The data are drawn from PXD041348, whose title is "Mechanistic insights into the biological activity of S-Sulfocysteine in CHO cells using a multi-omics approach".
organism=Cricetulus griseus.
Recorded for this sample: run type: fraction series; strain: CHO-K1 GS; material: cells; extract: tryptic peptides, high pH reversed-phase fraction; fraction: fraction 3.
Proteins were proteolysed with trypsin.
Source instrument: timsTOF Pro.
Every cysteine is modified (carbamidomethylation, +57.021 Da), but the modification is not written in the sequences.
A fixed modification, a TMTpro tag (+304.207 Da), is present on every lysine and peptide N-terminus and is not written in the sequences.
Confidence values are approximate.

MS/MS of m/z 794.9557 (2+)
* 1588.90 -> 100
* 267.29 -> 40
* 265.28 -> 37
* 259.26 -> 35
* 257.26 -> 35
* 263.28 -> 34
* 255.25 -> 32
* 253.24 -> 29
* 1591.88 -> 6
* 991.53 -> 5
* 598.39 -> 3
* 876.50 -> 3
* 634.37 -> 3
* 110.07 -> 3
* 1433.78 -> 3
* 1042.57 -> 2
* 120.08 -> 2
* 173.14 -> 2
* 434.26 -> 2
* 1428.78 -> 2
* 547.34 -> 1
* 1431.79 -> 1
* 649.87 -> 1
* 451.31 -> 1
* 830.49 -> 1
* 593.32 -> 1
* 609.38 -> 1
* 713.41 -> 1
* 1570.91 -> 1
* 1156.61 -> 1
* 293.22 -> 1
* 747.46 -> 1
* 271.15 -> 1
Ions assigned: 451.31: y(1) +K | 598.39: y(2) +F | 713.41: y(3) +D | 1042.57: y(6) +SLE | 434.26: b(1) +E | 547.34: b(2) +L | 634.37: b(3) +S | 747.46: b(4) +L | 876.50: b(5) +E | 991.53: b(6) +D | 1588.90: precursor | 120.08: imm. F
Putative IDs:
- ELSLEDFK | 90%
Modified residues: only the fixed ones
Molecular formula: C60[13C]14H119N11[15N]4O22
Intensity explained: 32%
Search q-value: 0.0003
Protein match: Thioredoxin-dependent peroxide reductase, mitochondrial (Prdx3, G3H7R4)
Species: Cricetulus griseus
Measured neutral mass: 1587.897 Da